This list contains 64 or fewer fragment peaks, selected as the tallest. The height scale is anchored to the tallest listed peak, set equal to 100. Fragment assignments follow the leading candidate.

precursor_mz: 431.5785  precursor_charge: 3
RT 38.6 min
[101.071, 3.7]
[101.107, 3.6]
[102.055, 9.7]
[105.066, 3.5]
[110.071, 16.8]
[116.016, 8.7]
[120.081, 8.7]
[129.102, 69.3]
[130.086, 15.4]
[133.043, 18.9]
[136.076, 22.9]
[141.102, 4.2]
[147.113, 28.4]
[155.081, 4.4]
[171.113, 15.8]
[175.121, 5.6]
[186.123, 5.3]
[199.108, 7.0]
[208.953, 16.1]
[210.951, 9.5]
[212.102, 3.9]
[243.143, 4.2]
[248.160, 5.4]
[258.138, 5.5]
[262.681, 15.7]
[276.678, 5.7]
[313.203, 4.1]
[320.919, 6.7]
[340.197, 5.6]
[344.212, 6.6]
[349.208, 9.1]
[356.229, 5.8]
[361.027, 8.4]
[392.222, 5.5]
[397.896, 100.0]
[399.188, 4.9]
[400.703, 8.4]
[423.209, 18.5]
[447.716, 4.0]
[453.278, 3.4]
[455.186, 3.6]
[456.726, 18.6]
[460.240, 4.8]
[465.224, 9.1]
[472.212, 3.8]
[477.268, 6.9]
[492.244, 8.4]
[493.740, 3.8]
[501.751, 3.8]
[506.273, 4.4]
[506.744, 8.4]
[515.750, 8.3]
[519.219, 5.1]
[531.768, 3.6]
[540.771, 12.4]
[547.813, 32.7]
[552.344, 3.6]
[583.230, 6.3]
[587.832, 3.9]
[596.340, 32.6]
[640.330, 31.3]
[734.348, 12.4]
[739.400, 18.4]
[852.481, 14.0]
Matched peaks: 147.113 = y1 +K; 248.160 = y2 +T; 349.208 = y3 +T; 477.268 = y4 +Q; 640.330 = y5 +Y; 739.400 = y6 +V; 852.481 = y7 +L; 547.813 = y10^2 +GGK; 596.340 = y11^2 +P; 397.896 = y11^3; 199.108 = b2 +TP; 129.102 = y1-18; 130.086 = y1-17; 460.240 = y4-17; 587.832 = y11-17^2; 171.113 = a2; 212.102 = int. PGG; 243.143 = int. GGK; 340.197 = int. PGGK; 356.229 = int. GGKL; 492.244 = int. VYQT; 101.071 = immonium Q; 101.107 = immonium K; 136.076 = immonium Y
Proposed sequence: TPGGKLVYQTTK (confident, 99%)
Elemental formula: C58H97N15O18; Precursor mass error: +0.1 ppm; Intensity explained: 59%; Backbone bonds with an ion: 9 of 11; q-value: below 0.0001; Measured neutral mass: 1291.714 Da; Order taken from the database: G3-K5

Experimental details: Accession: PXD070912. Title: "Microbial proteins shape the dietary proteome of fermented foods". Conditions of this sample: material: tempeh; extract: SDS lysate, S-Trap tryptic peptides. The enzyme used for digestion was trypsin. Instrument and fragmentation method: Orbitrap Exploris 480, HCD.